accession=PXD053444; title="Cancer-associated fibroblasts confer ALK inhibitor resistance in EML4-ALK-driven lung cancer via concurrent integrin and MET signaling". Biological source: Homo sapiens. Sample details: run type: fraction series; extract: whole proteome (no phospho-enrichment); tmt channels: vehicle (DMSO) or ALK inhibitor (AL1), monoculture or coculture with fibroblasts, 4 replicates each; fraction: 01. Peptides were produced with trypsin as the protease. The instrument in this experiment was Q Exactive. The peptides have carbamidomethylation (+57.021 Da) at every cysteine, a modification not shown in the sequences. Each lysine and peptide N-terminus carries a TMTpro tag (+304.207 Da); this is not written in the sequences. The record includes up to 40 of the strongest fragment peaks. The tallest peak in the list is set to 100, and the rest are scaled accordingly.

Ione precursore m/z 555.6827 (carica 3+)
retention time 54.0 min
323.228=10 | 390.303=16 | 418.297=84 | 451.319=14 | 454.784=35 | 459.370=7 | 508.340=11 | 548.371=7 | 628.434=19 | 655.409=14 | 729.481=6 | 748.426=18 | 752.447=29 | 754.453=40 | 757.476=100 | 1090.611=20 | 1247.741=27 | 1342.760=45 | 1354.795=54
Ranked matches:
1. LPIEPRFGK (confident)
Elemental formula: C66[13C]14H131N15[15N]4O18 | Theoretical neutral mass: 1664.0271 Da | Precursor error: -0.5 ppm | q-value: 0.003 | Protein: ATP-dependent RNA helicase A (DHX9, Q08211) | Position in protein: 858-866 | Taxon: Homo sapiens | Precursor neutral mass: 1664.026 Da
Peak labels:
323.228=10 = n/a | 390.303=16 = a1 | 418.297=84 = b1 | 451.319=14 = y1 | 454.784=35 = y5²⁺ | 459.370=7 = n/a | 508.340=11 = y2 | 548.371=7 = n/a | 628.434=19 = b3 | 655.409=14 = y3 | 729.481=6 = a4 | 748.426=18 = n/a | 752.447=29 = n/a | 754.453=40 = n/a | 757.476=100 = b4 | 1090.611=20 = n/a | 1247.741=27 = y8 | 1342.760=45 = n/a | 1354.795=54 = n/a